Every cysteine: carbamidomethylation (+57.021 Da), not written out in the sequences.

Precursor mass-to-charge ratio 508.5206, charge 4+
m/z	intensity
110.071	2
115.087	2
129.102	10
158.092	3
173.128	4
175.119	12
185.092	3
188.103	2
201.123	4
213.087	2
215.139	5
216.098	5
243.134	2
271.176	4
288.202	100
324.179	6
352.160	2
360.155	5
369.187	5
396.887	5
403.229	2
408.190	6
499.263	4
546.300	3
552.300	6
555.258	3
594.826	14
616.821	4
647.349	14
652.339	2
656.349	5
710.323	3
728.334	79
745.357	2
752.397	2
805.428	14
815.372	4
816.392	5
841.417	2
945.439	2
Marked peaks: 175.119 y1 | 805.428 y6 | 546.300 y9++ | 594.826 y10++ | 396.887 y10+++ | 652.339 y11++ | 752.397 y13++ | 216.098 b2 | 158.092 y1-NH3 | 188.103 a2
Call: NTALQSLDPSAKPSQW[Trp->Kynurenin]KR
Certainty: very weak

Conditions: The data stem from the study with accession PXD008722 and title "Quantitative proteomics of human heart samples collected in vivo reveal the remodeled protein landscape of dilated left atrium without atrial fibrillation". This one is from Homo sapiens. Experimental condition: material: right atrium biopsy; clinical group: mitral valve regurgitation; fraction: 12. Proteins were digested with trypsin. MS instrument: Q Exactive | fragmentation: HCD.